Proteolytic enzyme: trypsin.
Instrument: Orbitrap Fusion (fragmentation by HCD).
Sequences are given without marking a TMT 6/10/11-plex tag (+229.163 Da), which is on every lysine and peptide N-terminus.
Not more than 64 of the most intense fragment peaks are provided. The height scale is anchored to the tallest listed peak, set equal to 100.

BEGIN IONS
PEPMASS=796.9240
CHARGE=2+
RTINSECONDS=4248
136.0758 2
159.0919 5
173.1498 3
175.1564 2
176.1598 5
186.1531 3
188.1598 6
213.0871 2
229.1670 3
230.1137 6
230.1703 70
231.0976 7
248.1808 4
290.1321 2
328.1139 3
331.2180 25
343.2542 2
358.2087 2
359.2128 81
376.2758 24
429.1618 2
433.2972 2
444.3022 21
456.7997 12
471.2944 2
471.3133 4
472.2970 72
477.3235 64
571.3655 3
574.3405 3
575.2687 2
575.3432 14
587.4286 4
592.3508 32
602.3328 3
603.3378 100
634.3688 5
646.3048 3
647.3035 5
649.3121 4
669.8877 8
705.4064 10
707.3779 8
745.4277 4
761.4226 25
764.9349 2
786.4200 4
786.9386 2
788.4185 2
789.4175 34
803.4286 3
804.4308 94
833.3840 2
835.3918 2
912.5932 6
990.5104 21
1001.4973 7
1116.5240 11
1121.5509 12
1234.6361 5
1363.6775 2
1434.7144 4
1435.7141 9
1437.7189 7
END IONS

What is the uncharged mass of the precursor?
Mass (neutral) 1591.833 Da, computed as (m/z − 1.00728) × 2.

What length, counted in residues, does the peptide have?
The peptide has 9 residues.

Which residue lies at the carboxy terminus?
Lysine, written K.

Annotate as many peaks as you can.
b3 603.3378
y5 804.4308
b1 359.2128
b2 472.2970
intact tag 230.1703
y2 477.3235
b4 789.4175
y3 592.3508
a4 761.4226
a1 331.2180
y1 376.2758
a2 444.3022
y6 990.5104
a3 575.3432
y7 1121.5509
b7 1116.5240
y4 707.3779
b6 1001.4973
y8 1234.6361
imm W 159.0919
y5-H2O 786.4200
internal PDD 328.1139
y3-H2O 574.3405
internal PD 213.0871
prec-NH3++ 788.4185
internal PDDT 429.1618

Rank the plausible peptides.
1) EIMWPDDTK, 99%